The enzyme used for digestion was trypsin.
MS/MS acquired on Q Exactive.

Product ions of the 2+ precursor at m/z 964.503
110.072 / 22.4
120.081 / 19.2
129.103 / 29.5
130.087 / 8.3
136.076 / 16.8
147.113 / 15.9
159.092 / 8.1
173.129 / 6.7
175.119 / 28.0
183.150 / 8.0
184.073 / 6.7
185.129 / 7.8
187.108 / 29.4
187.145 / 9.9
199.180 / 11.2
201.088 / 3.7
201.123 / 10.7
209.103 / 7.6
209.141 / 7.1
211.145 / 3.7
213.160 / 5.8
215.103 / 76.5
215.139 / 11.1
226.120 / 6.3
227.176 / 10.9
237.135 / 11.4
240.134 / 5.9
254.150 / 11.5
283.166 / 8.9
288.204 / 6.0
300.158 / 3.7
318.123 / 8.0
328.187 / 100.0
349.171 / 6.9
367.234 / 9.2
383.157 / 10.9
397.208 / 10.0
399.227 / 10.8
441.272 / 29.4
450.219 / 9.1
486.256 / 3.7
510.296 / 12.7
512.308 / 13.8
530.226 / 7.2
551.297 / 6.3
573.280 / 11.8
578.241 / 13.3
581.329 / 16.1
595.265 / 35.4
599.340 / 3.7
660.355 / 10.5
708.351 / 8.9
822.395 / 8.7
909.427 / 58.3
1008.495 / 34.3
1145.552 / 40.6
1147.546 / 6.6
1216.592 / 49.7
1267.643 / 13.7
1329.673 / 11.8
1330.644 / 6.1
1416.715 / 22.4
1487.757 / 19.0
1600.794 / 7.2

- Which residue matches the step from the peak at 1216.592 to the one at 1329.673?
  gap=113.081; residue=leucine or isoleucine (L/I); residue mass=113.084

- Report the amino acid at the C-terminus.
  R = arginine.

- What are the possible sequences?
  #1 DVILASIAHVSNLPYC[Carbamidomethyl]R	almost certain

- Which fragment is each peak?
  175.119  y1
595.265  y4
708.351  y5
822.395  y6
909.427  y7
1008.495  y8
1145.552  y9
573.280  y9++
1216.592  y10
1329.673  y11
1416.715  y12
1487.757  y13
215.103  b2
328.187  b3
441.272  b4
512.308  b5
599.340  b6
510.296  b10++
318.123  y2-NH3
578.241  y4-NH3
581.329  b6-H2O
187.108  a2
173.129  int. SI-CO
183.150  int. LP-CO
185.129  int. LA
199.180  int. IL-CO
201.123  int. SI
209.103  int. AH
209.141  int. HV-CO
211.145  int. LP
213.160  int. VI
227.176  int. IL
237.135  int. HV
110.072  imm H
136.076  imm Y